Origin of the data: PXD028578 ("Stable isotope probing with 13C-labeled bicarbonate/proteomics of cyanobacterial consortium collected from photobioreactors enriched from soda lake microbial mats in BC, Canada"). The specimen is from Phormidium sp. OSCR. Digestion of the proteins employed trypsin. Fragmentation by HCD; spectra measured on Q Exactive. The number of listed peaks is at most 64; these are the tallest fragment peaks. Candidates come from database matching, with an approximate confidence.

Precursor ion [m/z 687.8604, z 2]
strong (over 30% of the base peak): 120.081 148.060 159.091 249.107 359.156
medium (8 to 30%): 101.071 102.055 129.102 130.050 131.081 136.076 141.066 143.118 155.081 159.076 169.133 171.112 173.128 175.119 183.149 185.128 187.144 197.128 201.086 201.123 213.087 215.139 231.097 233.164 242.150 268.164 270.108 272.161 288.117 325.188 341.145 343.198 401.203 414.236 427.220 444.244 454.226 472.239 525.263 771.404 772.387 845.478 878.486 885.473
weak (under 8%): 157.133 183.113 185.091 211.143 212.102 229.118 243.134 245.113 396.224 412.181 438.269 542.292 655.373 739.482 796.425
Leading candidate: GTEAIAQTLAGLTE, confident
Mods: none
Theoretical neutral mass: 1373.7038 Da
Cleavages seen: 8 of 13
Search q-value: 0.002
Observed mass: 1373.706 Da
Cleavage: one end was not made by the enzyme
Peak labels:
* 101.071 = imm Q
* 102.055 = imm E
* 130.050 = y1-H2O
* 131.081 = a2
* 141.066 = b2-H2O
* 143.118 = int. GL-CO
* 148.060 = y1
* 157.133 = int. AI-CO
* 159.076 = b2
* 171.112 = int. GL
* 185.128 = int. AI
* 187.144 = int. TL-CO
* 197.128 = int. TL-H2O
* 201.086 = int. EA
* 215.139 = int. TL
* 231.097 = y2-H2O
* 242.150 = int. LAG
* 249.107 = y2
* 270.108 = b3-H2O
* 272.161 = int. GLT
* 288.117 = b3
* 325.188 = int. QTL-H2O
* 341.145 = b4-H2O
* 343.198 = int. QTL
* 359.156 = b4
* 401.203 = y4-H2O
* 414.236 = int. IAQT
* 444.244 = a5
* 454.226 = b5-H2O
* 472.239 = b5
* 525.263 = b6-H2O
* 772.387 = b8
* 885.473 = b9